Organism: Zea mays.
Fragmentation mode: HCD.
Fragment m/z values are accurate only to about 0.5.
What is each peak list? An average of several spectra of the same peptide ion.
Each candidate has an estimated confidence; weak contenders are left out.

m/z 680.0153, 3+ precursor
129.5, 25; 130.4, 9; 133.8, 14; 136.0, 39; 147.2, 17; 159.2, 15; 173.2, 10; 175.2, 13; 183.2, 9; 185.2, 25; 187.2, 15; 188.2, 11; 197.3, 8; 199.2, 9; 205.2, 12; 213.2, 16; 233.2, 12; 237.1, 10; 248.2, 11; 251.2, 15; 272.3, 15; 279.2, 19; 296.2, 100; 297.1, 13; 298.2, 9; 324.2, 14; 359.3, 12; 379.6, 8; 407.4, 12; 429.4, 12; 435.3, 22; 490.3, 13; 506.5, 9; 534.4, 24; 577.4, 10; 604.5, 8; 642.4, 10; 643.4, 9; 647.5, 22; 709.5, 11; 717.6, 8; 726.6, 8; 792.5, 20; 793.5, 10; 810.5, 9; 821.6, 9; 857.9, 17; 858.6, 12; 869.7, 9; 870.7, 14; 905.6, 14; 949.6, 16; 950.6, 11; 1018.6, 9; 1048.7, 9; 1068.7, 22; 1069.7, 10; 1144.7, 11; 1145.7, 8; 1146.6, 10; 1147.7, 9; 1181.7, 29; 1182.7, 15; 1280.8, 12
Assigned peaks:
136.0 imm(Y)
147.2 y1
248.2 y2
296.2 a2
324.2 b2
359.3 y3-H2O
429.4 b7²⁺
490.3 y4 or b4-H2O
577.4 y5
709.5 y12²⁺
792.5 y7
793.5 y7 13C
905.6 y8
1068.7 y9
1069.7 y9 13C
1181.7 y10
1182.7 y10 13C
1280.8 y11
Ranked matches:
1. C[Carbamidomethyl]YPSLHVIYINTSLETK (secure)
Modifications: carbamidomethylation on C1; Chemical formula: C92H144N22O28S; Backbone bonds with an ion: 10 of 16